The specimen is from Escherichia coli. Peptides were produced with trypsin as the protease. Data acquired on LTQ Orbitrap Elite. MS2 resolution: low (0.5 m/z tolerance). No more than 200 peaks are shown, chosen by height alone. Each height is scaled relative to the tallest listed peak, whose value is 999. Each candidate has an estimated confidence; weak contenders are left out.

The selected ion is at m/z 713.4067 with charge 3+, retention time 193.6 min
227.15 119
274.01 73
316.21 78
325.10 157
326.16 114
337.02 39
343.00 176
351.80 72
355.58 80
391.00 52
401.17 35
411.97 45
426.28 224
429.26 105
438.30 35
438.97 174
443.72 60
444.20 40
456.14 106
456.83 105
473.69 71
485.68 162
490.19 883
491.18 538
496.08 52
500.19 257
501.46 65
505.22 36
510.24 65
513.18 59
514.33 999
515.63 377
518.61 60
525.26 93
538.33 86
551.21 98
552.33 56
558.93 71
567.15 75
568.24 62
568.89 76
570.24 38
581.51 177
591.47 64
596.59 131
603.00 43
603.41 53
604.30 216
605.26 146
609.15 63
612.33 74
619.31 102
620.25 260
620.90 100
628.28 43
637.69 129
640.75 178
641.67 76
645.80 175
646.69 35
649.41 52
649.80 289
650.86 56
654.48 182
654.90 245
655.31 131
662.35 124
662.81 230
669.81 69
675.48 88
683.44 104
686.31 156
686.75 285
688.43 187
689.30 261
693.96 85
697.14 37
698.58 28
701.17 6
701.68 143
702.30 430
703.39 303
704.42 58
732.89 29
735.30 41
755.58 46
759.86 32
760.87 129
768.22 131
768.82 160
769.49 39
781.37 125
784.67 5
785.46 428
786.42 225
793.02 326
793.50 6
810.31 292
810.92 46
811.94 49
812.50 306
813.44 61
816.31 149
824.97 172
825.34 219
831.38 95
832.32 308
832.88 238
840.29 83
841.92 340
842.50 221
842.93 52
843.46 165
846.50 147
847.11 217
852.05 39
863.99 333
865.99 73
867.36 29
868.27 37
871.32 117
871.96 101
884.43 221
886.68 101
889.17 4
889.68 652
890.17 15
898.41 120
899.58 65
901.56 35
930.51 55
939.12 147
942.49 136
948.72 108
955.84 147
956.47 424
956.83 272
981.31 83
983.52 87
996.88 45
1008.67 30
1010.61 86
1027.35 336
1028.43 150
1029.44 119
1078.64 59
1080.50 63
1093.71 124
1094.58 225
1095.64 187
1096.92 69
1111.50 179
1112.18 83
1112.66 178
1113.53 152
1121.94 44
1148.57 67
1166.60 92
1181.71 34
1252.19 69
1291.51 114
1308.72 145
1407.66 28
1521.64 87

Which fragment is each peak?
514.33: y9²⁺
490.19: y4
889.68: y16-H2O²⁺
702.30: y6
785.46: y14²⁺
956.47: y17²⁺
841.92: y15²⁺
1027.35: y9
884.43: b8-NH3
654.48: b12²⁺
1111.50: b10
343.00: b3
824.97: b15²⁺
325.10: b3-H2O
1028.43: y9 iso1
898.41: y16²⁺
456.14: b4
619.31: y11²⁺
551.21: b5-H2O
831.38: y7
930.51: y8
603.41: y5
901.56: b8

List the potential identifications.
QVDILGKFPLPVEVIPM(ox)AR
Posterior probability: 99%
Next best: none found

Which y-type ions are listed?
y4, y5, y6, y7, y8, y9, y11, y14, y15, y16 and y17.

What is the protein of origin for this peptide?
Ribose-5-phosphate isomerase A (rpiA, P0A7Z2), residues 122 to 140.

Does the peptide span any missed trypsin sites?
The count is 1, after K7.